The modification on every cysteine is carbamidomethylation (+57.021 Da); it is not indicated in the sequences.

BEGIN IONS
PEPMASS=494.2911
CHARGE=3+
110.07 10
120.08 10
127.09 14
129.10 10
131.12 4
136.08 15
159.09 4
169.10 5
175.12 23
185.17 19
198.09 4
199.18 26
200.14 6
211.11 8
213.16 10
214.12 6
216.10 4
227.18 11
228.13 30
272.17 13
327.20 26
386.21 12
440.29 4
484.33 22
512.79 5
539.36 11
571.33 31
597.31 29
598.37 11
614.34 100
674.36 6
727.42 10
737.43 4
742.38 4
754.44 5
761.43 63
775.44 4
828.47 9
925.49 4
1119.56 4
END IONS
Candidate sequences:
1) LNVLVNTLGK[+43.0058]NPR | strong
Modified residues: carbamylation on K10; Formula: C64H113N21O19; Calculated mass: 1479.8522 Da; Error: -0.5 ppm; Intensity explained: 57%; Backbone bonds with an ion: 10 of 12; Precursor neutral mass: 1479.851 Da; Order not fixed by the main ion series: L1-N2, G9-K10
Fragment assignments: 614.34 is y5; 228.13 is b2; 597.31 is y5-NH3; 327.20 is b3; 175.12 is y1; 185.17 is internal VL-CO; 272.17 is y2; 386.21 is y3; 539.36 is b5; 213.16 is internal VL; 727.42 is y6; 828.47 is y7; 211.11 is b2-NH3; 200.14 is a2; 214.12 is internal NV; 754.44 is b7; 512.79 is y9-NH3^2+; 198.09 is internal NT-H2O; 216.10 is internal NT; 440.29 is b4; 925.49 is y8-NH3

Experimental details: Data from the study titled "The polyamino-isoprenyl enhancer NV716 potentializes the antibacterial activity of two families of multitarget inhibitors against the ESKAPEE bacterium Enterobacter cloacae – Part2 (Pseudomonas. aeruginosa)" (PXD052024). The sample material stems from Pseudomonas aeruginosa BWHPSA046. Sample conditions: strain: PAO1; material: total cell lysate; extract: streptavidin enrichment of desthiobiotin-clicked proteins. Enzyme used for proteolysis: trypsin. Measured on Q Exactive Plus. Fragment m/z values are singly charged equivalents where a charge could be assigned, and as recorded otherwise.